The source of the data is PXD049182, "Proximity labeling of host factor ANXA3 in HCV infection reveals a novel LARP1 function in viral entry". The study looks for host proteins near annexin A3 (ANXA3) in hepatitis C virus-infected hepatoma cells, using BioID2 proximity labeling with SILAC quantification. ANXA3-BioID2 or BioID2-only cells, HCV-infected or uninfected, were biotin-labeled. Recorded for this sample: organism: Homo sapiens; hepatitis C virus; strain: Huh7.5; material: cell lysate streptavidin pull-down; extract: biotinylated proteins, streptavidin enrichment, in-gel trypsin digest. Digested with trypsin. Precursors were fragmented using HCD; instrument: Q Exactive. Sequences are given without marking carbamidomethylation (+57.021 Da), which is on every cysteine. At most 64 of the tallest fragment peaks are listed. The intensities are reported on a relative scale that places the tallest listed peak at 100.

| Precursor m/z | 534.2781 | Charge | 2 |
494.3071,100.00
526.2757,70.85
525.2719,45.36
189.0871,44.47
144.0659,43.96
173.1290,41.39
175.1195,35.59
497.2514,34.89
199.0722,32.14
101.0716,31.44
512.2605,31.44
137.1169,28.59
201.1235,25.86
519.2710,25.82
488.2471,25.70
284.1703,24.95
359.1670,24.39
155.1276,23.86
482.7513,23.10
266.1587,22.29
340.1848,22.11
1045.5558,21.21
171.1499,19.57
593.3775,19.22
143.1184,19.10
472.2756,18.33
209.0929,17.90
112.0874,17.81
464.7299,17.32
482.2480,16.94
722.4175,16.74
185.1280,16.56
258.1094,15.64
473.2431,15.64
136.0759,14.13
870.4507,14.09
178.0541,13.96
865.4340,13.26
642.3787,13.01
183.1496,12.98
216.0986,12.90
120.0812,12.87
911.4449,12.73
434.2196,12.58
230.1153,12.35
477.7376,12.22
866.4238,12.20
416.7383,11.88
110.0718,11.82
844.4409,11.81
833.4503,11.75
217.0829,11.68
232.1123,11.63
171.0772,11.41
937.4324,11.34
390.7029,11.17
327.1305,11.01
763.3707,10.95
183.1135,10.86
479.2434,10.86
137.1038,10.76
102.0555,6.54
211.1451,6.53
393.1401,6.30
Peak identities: nothing assigned
Likeliest peptide: no peptide assigned